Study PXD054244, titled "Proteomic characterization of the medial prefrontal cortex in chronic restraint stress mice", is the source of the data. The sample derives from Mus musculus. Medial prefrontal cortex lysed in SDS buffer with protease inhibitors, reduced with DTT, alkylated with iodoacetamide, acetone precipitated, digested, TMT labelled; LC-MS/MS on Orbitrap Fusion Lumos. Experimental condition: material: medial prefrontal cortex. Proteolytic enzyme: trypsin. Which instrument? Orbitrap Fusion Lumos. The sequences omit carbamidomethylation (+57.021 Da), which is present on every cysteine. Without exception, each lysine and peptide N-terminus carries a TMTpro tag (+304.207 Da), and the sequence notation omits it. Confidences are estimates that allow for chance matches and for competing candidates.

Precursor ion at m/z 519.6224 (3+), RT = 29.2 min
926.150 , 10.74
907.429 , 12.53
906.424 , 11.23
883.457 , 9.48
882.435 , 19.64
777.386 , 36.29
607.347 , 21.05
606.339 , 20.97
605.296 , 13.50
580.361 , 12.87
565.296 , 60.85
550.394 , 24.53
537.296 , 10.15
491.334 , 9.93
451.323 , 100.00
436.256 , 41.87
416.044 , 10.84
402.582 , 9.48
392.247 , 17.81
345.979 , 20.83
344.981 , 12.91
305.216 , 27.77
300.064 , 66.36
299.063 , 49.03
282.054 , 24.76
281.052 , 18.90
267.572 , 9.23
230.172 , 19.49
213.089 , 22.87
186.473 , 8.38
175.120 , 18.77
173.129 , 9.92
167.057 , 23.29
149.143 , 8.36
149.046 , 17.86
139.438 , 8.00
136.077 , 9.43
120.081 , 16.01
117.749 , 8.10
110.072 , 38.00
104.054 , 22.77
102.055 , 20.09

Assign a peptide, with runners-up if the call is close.
MEPDETVK (0.99)

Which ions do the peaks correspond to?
{"immonium E": 102.055, "immonium M": 104.054, "cleaved tag": 305.216, "b1": 436.256, "y1": 451.323, "a2": 537.296, "y2": 550.394, "b2": 565.296, "b4": 777.386, "b5": 906.424, "b5 13C": 907.429}

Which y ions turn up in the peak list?
y1 and y2.

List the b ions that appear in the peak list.
b1, b2, b4 and b5.

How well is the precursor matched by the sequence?
Calculated m/z: 519.6210; error: +2.6 ppm.

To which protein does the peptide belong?
UV excision repair protein RAD23 homolog A (Rad23a, P54726), residues 19 to 26.